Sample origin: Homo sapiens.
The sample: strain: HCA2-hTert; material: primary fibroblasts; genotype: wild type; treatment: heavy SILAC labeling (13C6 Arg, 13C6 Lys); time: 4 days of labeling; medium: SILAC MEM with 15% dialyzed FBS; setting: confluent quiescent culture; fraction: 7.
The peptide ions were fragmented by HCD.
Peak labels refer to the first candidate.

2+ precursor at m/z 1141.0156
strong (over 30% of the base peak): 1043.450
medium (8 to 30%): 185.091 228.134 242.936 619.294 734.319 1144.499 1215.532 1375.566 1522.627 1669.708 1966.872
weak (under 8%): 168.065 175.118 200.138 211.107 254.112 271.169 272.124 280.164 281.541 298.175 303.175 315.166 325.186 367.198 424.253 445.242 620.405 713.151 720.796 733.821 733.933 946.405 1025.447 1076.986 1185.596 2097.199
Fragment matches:
175.118	y1 +R
619.294	y5
734.319	y6 +D
946.405	y8 +PD
1043.450	y9 +P
1144.499	y10 +T
1215.532	y11 +A
1375.566	y12 +C[+57.0215]
1522.627	y13 +F
1669.708	y14 +F
1966.872	y17 +PSI
228.134	b2 +NL
315.166	b3 +S
1025.447	y9-H2O
211.107	b2-NH3
200.138	a2
185.091	SP internal
254.112	SPS-H2O internal
272.124	SPS internal
280.164	LSP-H2O internal
298.175	LSP internal
367.198	ATPP internal
445.242	PSIF internal
Potential peptides: {"NLSPSIFFC[+57.0215]ATPPDDGNLC[+57.0215]R": "90%"}
Elemental formula: C98H149N27O32S2 | Monoisotopic mass: 2280.0303 Da | Bonds covered: 12 of 19 | Measured neutral mass: 2280.017 Da | Stretches of unproven order: N1-L2, P4-I6, P13-D14, G16-C19